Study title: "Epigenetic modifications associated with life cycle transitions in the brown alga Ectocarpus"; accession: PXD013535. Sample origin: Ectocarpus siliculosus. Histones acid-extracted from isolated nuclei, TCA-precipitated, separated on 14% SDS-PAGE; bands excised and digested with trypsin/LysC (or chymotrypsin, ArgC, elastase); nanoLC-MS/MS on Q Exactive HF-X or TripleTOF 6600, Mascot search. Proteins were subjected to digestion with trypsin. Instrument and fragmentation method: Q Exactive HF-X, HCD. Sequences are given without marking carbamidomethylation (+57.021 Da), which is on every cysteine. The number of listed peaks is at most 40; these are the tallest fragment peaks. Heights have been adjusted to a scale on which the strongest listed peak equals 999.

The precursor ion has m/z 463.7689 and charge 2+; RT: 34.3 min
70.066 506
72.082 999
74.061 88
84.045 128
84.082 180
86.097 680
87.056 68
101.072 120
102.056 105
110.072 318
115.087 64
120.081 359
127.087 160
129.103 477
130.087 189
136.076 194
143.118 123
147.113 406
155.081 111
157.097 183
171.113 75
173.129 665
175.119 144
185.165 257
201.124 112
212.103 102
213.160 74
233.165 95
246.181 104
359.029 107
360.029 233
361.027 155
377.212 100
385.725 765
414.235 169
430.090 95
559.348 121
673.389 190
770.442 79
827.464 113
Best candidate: VGPNAELVK
Probability correct: 99%
Mods: none
Chemical formula: C41H71N11O13
Theoretical neutral mass: 925.5233 Da
Mass error: -0.0 ppm
Share of listed intensity explained: 68%
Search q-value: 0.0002
Observed mass: 925.523 Da
Stretches of unproven order: A5-L7
Assignments: 147.113 is y1, 246.181 is y2, 559.348 is y5, 673.389 is y6, 770.442 is y7, 385.725 is y7^2, 827.464 is y8, 414.235 is y8^2, 157.097 is b2, 130.087 is y1-NH3, 377.212 is y7-NH3^2, 129.103 is a2, 127.087 is internal GP-CO, 155.081 is internal GP, 185.165 is internal LV-CO, 212.103 is internal PN, 213.160 is internal LV, 70.066 is imm. P, 72.082 is imm. V, 84.045 is imm. E-H2O, 84.082 is imm. K-NH3, 86.097 is imm. L/I, 87.056 is imm. N, 102.056 is imm. E